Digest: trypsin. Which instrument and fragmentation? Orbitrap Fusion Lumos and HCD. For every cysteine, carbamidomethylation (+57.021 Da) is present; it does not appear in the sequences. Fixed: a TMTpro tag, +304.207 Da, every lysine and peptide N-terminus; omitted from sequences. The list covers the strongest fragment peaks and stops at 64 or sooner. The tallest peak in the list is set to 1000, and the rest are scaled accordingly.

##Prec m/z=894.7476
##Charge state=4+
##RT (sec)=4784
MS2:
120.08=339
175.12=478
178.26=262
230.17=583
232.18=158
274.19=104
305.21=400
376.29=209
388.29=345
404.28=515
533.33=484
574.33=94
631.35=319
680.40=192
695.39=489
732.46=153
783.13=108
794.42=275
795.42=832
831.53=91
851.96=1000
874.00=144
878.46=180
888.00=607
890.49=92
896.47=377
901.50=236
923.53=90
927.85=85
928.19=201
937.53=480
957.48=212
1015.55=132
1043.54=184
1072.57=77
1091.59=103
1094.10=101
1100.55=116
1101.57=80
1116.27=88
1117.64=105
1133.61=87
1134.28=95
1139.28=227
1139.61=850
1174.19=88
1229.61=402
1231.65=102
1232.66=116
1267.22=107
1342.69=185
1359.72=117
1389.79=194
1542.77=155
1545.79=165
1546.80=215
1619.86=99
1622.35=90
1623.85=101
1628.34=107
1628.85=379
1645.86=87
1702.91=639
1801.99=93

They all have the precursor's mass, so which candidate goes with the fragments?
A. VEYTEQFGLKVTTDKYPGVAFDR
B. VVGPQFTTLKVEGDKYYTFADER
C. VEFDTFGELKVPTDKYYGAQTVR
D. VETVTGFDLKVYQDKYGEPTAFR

C, which is VEFDTFGELKVPTDKYYGAQTVR.

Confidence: confident, 99%
Interpreted peaks:
175.12 y1
274.19 y2
574.33 y5
631.35 y6
794.42 y7
957.48 y8
1389.79 y9
695.39 y9++
1702.91 y12
851.96 y12++
1801.99 y13
901.50 y13++
1117.64 y14++
1174.19 y15++
783.13 y15+++
1267.22 y17++
927.85 y19+++
404.28 b1
533.33 b2
680.40 b3
795.42 b4
896.47 b5
1043.54 b6
1229.61 b8
1342.69 b9
888.00 b10++
937.53 b11++
1094.10 b14++
928.19 b16+++
878.46 b5-H2O
376.29 a1
1015.55 a6
890.49 parent-NH3++++
732.46 internal GELK
1072.57 internal PTDKYY
120.08 Imm-F
305.21 whole tag